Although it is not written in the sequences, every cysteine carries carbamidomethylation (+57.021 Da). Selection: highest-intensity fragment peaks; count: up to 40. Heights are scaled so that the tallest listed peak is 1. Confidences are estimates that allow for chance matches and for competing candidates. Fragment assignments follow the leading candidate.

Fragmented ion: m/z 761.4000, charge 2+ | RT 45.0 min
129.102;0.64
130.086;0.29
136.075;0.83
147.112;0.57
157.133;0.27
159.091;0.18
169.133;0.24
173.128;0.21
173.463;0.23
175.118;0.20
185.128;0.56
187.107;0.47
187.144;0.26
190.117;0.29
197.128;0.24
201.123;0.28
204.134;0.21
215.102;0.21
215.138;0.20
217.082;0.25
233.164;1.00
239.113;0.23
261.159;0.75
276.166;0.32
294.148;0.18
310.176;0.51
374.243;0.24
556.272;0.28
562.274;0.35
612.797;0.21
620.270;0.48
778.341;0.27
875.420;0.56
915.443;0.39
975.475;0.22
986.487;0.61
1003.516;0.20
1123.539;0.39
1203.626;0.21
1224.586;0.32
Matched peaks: y1 +K = 147.112; y2 +Y = 310.176; y7 = 915.443; y8 +A = 986.487; y9 +H = 1123.539; y9++ = 562.274; y10 +T = 1224.586; y10++ = 612.797; b2 +IA = 185.128; y1-H2O = 129.102; y1-NH3 = 130.086; a2 = 157.133; imm(Y) = 136.075
Putative peptide: IAITHAVEETFYK
Probability: 0.99
Mods: none; Mass error: -1.3 ppm; Share of listed intensity explained: 41%; Backbone bonds with an ion: 7 of 12; Measured neutral mass: 1520.785 Da; Stretches of unproven order: I1-A2, V7-F11

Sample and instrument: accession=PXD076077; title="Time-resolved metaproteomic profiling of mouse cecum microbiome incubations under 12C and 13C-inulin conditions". The protein sample was treated with trypsin for digestion. Mass spectrometer: Orbitrap Fusion. Fragmentation method: HCD.